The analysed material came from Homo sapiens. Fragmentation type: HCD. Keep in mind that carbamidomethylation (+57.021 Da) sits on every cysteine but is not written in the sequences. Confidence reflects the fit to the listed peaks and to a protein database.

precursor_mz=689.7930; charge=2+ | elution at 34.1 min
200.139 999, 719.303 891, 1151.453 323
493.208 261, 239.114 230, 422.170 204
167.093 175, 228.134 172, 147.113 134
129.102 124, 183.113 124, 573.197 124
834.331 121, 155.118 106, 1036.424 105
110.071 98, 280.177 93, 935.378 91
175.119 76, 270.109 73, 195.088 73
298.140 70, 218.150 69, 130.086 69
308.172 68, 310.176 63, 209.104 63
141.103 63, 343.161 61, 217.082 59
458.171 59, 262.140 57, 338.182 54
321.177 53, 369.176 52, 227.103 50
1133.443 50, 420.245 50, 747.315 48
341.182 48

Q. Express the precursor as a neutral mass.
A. 1377.571 Da, i.e. (m/z − 1.00728) × 2.

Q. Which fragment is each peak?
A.
mz,ion
147.113,y1+
262.140,y2+
422.170,y3+
493.208,y4+
719.303,y6+
834.331,y7+
935.378,y8+
1036.424,y9+
1151.453,y10+
228.134,b2+
343.161,b3+
129.102,y1-H2O+
130.086,y1-NH3+
1133.443,y10-H2O+
200.139,a2+
217.082,int DT
227.103,int PE
298.140,int PEA
458.171,int PEAC
573.197,int PEACD

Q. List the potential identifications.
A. NIDTTDPEACDK - 99%